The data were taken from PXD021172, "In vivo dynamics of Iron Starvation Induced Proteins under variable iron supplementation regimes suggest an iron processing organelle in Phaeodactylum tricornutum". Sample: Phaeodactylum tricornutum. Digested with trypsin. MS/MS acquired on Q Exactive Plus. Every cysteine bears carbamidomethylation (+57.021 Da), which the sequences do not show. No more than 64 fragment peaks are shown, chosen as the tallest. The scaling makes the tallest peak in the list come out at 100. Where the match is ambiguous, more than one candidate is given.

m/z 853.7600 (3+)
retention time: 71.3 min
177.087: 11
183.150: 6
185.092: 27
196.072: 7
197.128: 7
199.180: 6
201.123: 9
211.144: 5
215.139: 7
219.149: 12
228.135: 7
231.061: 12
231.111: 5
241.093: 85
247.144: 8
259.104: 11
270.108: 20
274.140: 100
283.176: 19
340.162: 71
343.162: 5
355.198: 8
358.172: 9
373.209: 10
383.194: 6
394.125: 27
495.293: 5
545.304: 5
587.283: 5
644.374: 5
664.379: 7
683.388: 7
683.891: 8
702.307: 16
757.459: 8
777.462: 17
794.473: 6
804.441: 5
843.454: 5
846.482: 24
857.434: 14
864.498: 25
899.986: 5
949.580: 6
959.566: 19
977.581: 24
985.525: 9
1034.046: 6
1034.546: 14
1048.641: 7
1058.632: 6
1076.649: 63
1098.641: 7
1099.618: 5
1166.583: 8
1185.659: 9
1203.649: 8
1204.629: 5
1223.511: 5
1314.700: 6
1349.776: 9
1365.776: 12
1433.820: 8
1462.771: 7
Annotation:
* 231.061 = b2
* 394.125 = b3
* 683.388 = y13 2+
* 683.891 = y13 2+ isotope
* 857.434 = y8
* 985.525 = y9
* 1034.046 = y20 2+
* 1365.776 = y13
* 1462.771 = y14-H2O
Best hit: DDYVPGDIGFDPLGLKPS(fo)DAQALK (confidence 25%); alternatively DDYVPGDIGFDPLGLKPSDAQALK(fo) (confidence 15%)
Precursor neutral mass: 2558.258 Da